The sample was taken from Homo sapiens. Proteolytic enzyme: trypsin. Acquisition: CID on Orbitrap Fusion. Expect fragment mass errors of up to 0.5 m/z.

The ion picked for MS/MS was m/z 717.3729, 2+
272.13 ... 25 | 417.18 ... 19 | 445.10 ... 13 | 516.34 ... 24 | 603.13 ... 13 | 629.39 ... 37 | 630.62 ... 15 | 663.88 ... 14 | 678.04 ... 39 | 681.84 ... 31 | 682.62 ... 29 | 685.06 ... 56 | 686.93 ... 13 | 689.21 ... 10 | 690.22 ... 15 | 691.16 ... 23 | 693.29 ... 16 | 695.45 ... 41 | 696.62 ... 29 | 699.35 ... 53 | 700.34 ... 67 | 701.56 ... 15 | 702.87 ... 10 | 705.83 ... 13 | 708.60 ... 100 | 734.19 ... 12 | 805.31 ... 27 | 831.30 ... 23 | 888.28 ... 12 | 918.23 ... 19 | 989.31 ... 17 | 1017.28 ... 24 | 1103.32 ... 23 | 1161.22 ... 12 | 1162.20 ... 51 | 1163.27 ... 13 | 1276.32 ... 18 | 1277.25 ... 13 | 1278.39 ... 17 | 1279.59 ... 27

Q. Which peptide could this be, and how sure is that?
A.
#1 [TMT6plex]-TNALAMGENQR (99%)

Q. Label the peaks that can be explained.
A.
708.60,p-H2O++
700.34,b_5
629.39,b_4
805.31,y_7
516.34,b_3
1017.28,b_8
1103.32,y_10
831.30,b_6
417.18,y_3 or a_2
918.23,y_8
989.31,y_9
445.10,b_2
603.13,y_5
888.28,b_7
734.19,y_6

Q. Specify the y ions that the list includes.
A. y5, y6, y7, y8, y9 and y10.

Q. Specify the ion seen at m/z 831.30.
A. m/z 831.30: b_6, the first 6 residues (TNALAM), charge 1+.